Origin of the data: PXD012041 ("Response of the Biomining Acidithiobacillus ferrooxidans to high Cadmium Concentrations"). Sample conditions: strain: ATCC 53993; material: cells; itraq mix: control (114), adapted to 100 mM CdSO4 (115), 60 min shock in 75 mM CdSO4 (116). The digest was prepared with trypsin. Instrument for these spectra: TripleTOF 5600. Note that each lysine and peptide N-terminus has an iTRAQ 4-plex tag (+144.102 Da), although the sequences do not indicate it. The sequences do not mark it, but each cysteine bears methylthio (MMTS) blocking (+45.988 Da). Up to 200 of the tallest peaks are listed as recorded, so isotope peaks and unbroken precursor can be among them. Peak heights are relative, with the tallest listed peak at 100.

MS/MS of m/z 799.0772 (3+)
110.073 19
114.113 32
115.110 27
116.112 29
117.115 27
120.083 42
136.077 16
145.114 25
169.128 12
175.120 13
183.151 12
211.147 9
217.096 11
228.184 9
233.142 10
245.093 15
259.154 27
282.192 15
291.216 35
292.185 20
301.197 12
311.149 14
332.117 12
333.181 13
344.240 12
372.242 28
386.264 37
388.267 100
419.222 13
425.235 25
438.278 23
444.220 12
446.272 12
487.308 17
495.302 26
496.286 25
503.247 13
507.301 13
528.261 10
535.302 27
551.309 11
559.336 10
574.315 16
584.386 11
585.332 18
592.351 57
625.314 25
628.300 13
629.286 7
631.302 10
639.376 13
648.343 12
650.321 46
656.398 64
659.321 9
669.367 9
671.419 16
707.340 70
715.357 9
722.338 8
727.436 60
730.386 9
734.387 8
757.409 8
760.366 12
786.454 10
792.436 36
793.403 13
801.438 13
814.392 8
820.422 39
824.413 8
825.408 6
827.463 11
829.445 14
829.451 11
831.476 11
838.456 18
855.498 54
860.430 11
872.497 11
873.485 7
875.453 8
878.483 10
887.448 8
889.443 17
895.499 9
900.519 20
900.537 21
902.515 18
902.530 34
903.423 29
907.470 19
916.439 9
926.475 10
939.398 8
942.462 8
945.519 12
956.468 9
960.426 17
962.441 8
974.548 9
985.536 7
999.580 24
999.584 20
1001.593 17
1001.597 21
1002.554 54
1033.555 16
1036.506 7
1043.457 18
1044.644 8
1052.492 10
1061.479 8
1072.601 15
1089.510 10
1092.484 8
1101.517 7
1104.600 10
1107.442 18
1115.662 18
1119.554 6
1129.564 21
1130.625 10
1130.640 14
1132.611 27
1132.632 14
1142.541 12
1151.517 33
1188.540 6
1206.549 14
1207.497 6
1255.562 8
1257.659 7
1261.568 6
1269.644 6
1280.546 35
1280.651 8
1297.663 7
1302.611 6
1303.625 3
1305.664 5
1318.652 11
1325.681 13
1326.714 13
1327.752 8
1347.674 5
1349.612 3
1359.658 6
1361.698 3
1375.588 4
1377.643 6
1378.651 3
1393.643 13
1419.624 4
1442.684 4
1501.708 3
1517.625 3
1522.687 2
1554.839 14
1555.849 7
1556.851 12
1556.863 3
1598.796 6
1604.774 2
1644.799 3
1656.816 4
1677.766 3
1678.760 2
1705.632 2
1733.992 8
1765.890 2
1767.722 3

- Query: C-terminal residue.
  The residue is arginine (R).

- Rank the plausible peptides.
  NLYDGISEDELFQAPILASR (99%)

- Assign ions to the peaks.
  114.113 tag reporter, 115.110 tag reporter, 116.112 tag reporter, 117.115 tag reporter, 120.083 imm. F, 136.077 imm. Y, 175.120 y1, 259.154 b1, 333.181 y3, 344.240 a2, 372.242 b2, 444.220 internal-FQAP, 446.272 y4, 507.301 a3, 535.302 b3, 639.376 y6-NH3, 650.321 b4, 656.398 y6, 707.340 b5, 727.436 y7, 792.436 a6, 793.403 p-NH3+++, 820.422 b6, 838.456 y8-NH3, 855.498 y8, 889.443 b7-H2O, 907.470 b7, 985.536 y9-NH3, 1002.554 y9, 1036.506 b8, 1115.662 y10, 1151.517 b9, 1280.546 b10, 1393.643 b11, 1522.687 b12-H2O